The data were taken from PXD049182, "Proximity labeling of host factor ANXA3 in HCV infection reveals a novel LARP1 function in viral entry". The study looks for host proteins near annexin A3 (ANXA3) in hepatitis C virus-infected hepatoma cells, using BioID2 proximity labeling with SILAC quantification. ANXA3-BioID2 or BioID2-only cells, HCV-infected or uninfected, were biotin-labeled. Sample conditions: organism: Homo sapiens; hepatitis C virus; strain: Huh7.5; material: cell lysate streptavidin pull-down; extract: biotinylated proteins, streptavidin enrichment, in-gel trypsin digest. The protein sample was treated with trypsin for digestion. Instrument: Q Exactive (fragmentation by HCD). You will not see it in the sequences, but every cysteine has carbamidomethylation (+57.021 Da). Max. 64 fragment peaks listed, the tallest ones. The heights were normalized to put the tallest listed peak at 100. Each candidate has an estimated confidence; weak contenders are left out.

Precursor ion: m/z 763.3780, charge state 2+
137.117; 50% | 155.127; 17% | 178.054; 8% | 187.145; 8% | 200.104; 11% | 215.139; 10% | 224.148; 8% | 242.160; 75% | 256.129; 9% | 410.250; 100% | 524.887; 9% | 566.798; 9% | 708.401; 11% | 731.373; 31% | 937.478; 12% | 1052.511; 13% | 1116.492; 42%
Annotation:
155.127,y1+
242.160,y2+
410.250,y4+
215.139,b2+
137.117,y1-H2O+
224.148,y2-H2O+
937.478,b8-CH4SO+
1052.511,b9-CH4SO+
187.145,a2+
731.373,precursor-CH4SO++
256.129,int. PAS
What it could be:
  LTDCVVM(+15.99)R(+10.01)DPASK(+8.01) - strong, 90%
Mods: oxidation on M7, a heavy SILAC label on R8 and a heavy SILAC label on K13
Formula: C49[13C]12H106N12[15N]6O22S2
Monoisotopic mass: 1524.7395 Da
Error: +1.3 ppm
Bond coverage: 4 of 12